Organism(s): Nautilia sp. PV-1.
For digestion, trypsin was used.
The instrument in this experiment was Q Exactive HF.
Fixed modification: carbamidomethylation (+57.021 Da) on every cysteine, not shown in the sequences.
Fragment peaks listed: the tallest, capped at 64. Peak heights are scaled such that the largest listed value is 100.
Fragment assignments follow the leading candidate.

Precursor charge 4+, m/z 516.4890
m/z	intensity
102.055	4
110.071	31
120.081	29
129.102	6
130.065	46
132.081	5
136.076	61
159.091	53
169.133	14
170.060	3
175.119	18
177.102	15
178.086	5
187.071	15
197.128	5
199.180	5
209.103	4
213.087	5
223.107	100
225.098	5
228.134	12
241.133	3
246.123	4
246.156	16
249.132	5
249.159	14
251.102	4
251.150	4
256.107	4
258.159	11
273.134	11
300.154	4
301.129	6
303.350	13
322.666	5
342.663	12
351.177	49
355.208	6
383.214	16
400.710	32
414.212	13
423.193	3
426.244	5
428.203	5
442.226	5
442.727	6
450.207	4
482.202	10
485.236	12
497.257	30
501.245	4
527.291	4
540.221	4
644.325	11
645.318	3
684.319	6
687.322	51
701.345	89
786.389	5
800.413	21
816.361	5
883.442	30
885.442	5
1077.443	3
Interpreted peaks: imm. E 102.055; imm. H 110.071; imm. F 120.081; imm. Y 136.076; imm. W 159.091; y1 175.119; int HA 209.103; int HS 225.098; y2 246.156; y4++ 249.132; a2 249.159; int LH 251.150; int NW-CO 273.134; int NW 301.129; y5++ 322.666; y6-NH3++ 342.663; y6++ 351.177; y3 383.214; y7++ 400.710; b3 414.212; b7++ 482.202; y8-NH3++ 485.236; y4 497.257; b4 501.245; int HSWE 540.221; y5 644.325; y6-NH3 684.319; b5 687.322; y6 701.345; y7 800.413; b6 816.361; b8 1077.443
Ranking:
#1 YLHSWEM[Oxidation]NWVGFNHAR (0.99)
Mods: oxidation on M7; Precursor error: +0.0 ppm; Matched intensity: 64%; Backbone bonds with an ion: 13 of 15; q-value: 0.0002; Source protein: Transglutaminase family protein (NAMH_1291, B9L5P6); Order taken from the database: Y1-H3